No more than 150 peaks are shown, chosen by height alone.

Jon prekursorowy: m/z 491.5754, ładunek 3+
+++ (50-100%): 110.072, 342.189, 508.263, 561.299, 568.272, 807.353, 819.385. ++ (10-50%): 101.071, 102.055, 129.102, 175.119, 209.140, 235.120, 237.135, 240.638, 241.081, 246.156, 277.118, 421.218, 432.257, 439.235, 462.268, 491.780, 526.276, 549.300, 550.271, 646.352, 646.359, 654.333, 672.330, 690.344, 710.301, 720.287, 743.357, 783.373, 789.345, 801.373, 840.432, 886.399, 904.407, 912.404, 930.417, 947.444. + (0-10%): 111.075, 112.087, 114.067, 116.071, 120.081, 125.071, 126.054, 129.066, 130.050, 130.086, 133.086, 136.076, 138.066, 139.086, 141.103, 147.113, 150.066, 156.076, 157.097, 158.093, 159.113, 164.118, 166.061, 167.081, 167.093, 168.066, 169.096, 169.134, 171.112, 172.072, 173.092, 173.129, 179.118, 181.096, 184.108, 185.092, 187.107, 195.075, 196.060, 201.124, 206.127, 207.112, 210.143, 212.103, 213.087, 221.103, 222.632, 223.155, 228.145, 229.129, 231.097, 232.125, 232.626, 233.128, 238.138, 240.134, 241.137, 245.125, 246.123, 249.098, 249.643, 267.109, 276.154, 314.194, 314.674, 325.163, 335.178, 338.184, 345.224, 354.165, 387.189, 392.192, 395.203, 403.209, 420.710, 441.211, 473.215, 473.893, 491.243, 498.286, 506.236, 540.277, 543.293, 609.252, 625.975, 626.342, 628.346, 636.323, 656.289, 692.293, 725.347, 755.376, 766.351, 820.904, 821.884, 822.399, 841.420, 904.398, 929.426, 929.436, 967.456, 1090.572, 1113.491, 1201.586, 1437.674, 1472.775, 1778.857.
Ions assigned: 342.189 b3, 508.263 b5-H2O, 561.299 y5, 819.385 y7, 690.344 y6, 102.055 imm E, 432.257 y4, 526.276 b5, 654.333 b6, 175.119 y1, 783.373 b7, 101.071 imm Q, 246.156 y2, 947.444 y8, 930.417 y8-NH3, 801.373 y7-H2O, 672.330 y6-H2O, 543.293 y5-H2O, 345.224 y3, 229.129 y2-NH3, 755.376 a7, 314.194 a3, 228.145 b2, 929.436 y8-H2O, 325.163 b3-NH3, 112.087 imm R-NH3, 158.093 y1-NH3, 636.323 b6-H2O, 392.192 b7²⁺, 766.351 b7-NH3, 387.189 int(ESVA)
Peptide: RANPSQEEESVAR
Confidence in the match: firm
Competing matches: n/a
Mods: none; Mass error: +1.9 ppm; Share of listed intensity explained: 39%; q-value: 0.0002

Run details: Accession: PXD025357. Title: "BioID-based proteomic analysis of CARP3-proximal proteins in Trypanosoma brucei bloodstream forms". The sample is from Trypanosoma brucei. BioID streptavidin enrichment; short SDS-PAGE single band, reduction, alkylation, in-gel trypsin digest; nanoLC C18 108 min gradient on Q Exactive, positive mode, top-12 data-dependent HCD. The sample: material: cells; time: bloodstream form. The digestion used trypsin. Note that the instrument was Q Exactive. The peak lists were processed by MaxQuant, which moves fragments of known charge to their 1+ m/z.